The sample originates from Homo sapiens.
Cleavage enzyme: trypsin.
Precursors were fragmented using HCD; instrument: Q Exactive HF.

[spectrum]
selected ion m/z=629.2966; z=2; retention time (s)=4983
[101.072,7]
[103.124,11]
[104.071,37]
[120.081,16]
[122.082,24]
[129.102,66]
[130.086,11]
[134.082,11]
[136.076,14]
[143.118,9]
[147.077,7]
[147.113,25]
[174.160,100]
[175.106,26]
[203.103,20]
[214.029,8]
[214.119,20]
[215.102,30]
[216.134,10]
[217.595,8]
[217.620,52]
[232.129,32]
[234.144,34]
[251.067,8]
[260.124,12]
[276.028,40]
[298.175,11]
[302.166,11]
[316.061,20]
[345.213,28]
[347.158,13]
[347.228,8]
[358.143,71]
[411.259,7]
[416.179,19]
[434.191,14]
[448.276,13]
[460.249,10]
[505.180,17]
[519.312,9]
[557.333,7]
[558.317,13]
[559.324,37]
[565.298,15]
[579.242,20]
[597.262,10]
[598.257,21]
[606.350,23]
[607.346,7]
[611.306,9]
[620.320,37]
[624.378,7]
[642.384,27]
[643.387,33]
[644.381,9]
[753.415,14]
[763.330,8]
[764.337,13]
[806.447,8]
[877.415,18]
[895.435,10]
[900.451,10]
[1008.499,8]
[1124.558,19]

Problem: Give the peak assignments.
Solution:
y(1) 147.113
y(2) 234.144
y(3) 347.228
y(4) 448.276
y(5) 519.312
y(6) 606.350
y(7) 753.415
y(8) 900.451
b(3) 358.143
b(4) 505.180
y(1)-H2O 129.102
y(1)-NH3 130.086
y(2)-H2O 216.134
int. SAT 260.124
Q immonium 101.072
F immonium 120.081

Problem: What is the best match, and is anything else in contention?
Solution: {"[-17.0265]-QVM[+15.9949]M[+15.9949]FSATLSK": "confident"}

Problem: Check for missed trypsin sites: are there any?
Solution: No missed sites.